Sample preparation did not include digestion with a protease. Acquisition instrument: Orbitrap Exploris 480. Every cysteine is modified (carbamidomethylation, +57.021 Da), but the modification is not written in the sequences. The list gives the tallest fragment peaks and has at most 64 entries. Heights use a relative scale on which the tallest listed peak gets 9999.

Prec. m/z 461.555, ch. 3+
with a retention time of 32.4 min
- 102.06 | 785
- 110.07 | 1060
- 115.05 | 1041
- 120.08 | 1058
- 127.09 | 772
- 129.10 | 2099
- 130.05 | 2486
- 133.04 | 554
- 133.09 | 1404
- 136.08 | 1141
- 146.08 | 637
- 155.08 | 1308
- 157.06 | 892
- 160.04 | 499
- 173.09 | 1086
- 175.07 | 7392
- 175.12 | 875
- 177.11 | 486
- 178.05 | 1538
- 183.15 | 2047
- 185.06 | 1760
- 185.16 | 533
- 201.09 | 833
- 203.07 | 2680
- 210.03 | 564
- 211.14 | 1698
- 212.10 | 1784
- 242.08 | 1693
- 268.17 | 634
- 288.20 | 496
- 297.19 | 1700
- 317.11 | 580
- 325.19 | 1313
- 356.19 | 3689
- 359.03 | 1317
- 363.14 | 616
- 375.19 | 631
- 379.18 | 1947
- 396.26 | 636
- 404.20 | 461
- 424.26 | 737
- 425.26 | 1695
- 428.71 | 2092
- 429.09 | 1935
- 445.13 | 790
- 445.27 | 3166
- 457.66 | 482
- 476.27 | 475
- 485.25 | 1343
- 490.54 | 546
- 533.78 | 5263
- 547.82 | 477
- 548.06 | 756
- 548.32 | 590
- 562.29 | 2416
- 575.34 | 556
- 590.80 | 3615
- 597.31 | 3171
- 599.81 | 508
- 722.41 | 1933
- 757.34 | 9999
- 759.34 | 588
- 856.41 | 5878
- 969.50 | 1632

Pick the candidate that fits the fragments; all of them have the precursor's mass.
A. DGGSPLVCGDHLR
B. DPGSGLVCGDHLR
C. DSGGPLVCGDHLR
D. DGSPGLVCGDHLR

It is C, DSGGPLVCGDHLR. How many b and y ions does each candidate match? 12 for A, 10 for B, 15 for C and 11 for D.

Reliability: 99%
Peaks accounted for: 175.12 y1; 288.20 y2; 425.26 y3; 597.31 y5; 757.34 y6; 379.18 y6(2+); 856.41 y7; 428.71 y7(2+); 969.50 y8; 485.25 y8(2+); 533.78 y9(2+); 562.29 y10(2+); 375.19 y10(3+); 590.80 y11(2+); 203.07 b2; 317.11 b4; 185.06 b2-H2O; 242.08 b3-H2O; 175.07 a2; 115.05 int GG; 127.09 int GP-CO; 155.08 int GP; 183.15 int PL-CO; 211.14 int PL; 212.10 int GGP; 268.17 int GPL; 325.19 int GGPL; 110.07 imm. H; 133.04 imm. C(cam)